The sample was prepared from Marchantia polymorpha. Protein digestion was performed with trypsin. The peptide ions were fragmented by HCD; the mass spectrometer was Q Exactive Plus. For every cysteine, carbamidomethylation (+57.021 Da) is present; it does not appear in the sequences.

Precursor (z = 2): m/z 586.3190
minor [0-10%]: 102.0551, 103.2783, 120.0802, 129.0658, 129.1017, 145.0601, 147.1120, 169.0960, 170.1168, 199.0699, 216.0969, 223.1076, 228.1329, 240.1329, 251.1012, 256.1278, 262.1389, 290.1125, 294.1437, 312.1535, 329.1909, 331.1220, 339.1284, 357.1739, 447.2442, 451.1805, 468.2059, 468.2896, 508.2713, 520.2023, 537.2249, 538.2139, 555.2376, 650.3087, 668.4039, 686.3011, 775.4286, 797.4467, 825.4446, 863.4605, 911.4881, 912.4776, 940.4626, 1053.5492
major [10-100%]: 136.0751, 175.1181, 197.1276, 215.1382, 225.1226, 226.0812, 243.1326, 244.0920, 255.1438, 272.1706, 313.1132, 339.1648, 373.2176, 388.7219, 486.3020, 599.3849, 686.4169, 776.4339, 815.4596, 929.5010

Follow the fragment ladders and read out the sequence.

The precursor at m/z 586.3190 with charge 2+ has a neutral mass of 1170.623 Da.

y ions read from the C-terminal end; the starting point is water plus a proton (19.018):
y1 175.1181: +156.1003 = R
y2 272.1706: +97.0525 = P
y3 373.2176: +101.0470 = T
y4 486.3020: +113.0844 = L/I
y5 599.3849: +113.0829 = L/I
y6 686.4169: +87.0320 = S
y7 815.4596: +129.0427 = E
y8 929.5010: +114.0414 = N
Interval from the last y ion to the full peptide (MH+): 242.13 = a gap, perhaps E + L/I, or K + N

b fragments, read from the N-terminus, starting with one proton (1.007):
b2 243.1326: +242.1253 = a gap, perhaps E + L/I, or K + N
b3 357.1739: +114.0413 = N

So far the sequence reads {242.1253}NESLLTPR, with masses in place of the unread parts. L = Leu or Ile.

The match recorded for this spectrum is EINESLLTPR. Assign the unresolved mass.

EI weighs 242.127, for the gap of 242.1253.
Total: 1170.624 Da calculated, 1170.623 Da from the precursor.

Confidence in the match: 0.99
Ion assignments: y1 175.1181; y2 272.1706; y3 373.2176; y4 486.3020; y5 599.3849; y6 686.4169; y7 815.4596; y8 929.5010; b2 243.1326; b3 357.1739; y2-17 255.1438; y4-18 468.2896; y6-18 668.4039; y7-18 797.4467; y8-18 911.4881; y8-17 912.4776; b2-18 225.1226; b3-18 339.1648; b4-18 468.2059; b5-18 555.2376; a1 102.0551; a2 215.1382; internal NE-28 216.0969; internal NE-18 226.0812; internal IN 228.1329; internal NE 244.0920; internal NES-18 313.1132; internal NES 331.1220